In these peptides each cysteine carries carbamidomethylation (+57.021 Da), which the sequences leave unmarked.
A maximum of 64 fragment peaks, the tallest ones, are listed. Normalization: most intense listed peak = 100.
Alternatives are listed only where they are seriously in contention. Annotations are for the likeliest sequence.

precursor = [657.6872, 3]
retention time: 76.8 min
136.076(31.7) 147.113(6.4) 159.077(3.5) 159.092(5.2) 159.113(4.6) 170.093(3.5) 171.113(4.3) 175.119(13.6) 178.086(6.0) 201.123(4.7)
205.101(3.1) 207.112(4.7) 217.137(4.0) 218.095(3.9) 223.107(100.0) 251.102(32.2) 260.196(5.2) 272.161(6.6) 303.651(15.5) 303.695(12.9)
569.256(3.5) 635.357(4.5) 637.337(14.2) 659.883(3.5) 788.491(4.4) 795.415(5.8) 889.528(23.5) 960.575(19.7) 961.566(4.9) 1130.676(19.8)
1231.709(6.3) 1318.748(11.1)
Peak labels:
147.113,y1+
260.196,y2+
788.491,y7+
889.528,y8+
960.575,y9+
1130.676,y11+
1231.709,y12+
1318.748,y13+
659.883,y13++
251.102,b2+
223.107,a2+
159.077,internal GT
171.113,internal LG
272.161,internal LGT
136.076,imm(Y)
Assignment: SYLGTMSTGLATTGIKELK
Confidence: very high, 99%
Lower-ranked matches: nothing close
Formula: C86H147N21O29S
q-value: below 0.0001
Protein match: Xaa-Pro dipeptidyl-peptidase (pepX, Q8DVS2)
Position in protein: 349-367
Taxon: Streptococcus mutans
Precursor neutral mass: 1970.040 Da
Residues whose order the peaks leave open: S1-Y2, L3-M6, G9-L10, T13-E17

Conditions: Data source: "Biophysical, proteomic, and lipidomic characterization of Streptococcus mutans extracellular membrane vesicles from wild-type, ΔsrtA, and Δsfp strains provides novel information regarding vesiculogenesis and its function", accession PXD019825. The analysed material came from Streptococcus mutans serotype C. The sample: material: cytoplasmic membrane; medium: Terleckyj defined medium; genotype: wild type. Proteins were subjected to digestion with trypsin. Spectra from Q Exactive HF.